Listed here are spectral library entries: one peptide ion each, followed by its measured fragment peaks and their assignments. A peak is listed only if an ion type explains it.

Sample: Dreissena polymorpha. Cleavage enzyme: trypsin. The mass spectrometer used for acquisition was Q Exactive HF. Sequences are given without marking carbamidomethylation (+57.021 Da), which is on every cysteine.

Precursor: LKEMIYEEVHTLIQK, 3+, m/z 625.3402
129.102 999 y1-H2O
130.086 90 y1-NH3
136.076 296 imm Y
147.113 130 y1
242.186 84 b2
257.160 89 y2-H2O
258.143 134 y2-NH3
371.228 91 b3
602.386 92 y5
739.445 111 y6
1096.588 65 y9
1259.657 118 y10
Confidence: firm

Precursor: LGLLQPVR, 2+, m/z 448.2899
70.066 81 imm P
72.082 37 imm V
84.045 15 imm Q-NH3
86.097 999 imm L/I
101.071 34 imm Q
143.118 62 a2
158.093 13 y1-NH3
169.134 14 int PV-CO
171.113 92 b2
175.119 131 y1
197.129 14 int PV
199.181 64 int LL-CO
227.175 14 int LL
242.150 40 int LQ
284.197 138 b3
354.213 78 y3-NH3
371.240 286 y3
481.289 80 y4-H2O
482.275 67 y4-NH3
499.298 173 y4
612.381 229 y5
725.464 57 y6
782.487 179 y7
Confidence: firm

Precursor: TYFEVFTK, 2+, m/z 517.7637
72.081 163 imm V
74.061 77 a1
84.045 46 imm E-H2O
84.081 53 imm K-NH3
120.081 198 imm F
129.102 123 y1-H2O
130.086 49 y1-NH3
136.076 281 imm Y
147.113 146 y1
201.123 53 int EV-CO
229.118 22 int EV
230.149 21 y2-H2O
237.123 999 a2
247.142 15 int VF
248.161 164 y2
249.123 72 int FT
265.117 73 b2
277.118 196 int FE
348.190 14 int VFT
376.186 131 int FEV
395.229 150 y3
494.294 83 y4
623.340 66 y5
770.410 224 y6
Confidence: firm

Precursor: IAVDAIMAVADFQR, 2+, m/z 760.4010
120.081 143 imm F
143.118 53 int AV-CO
157.134 252 a2
171.113 78 int AV
175.119 285 y1
185.128 562 b2
215.103 88 int VD
276.134 28 int FQ
286.140 292 int AVD
300.156 229 int DAI
357.178 301 int AVDA
399.223 92 b4
442.266 72 a5
450.246 465 y3
470.262 198 b5
565.269 153 y4
636.312 298 y5
735.379 317 y6
806.417 559 y7
937.457 999 y8
1050.539 375 y9
1121.574 157 y10
1236.609 278 y11
1335.676 121 y12
Confidence: firm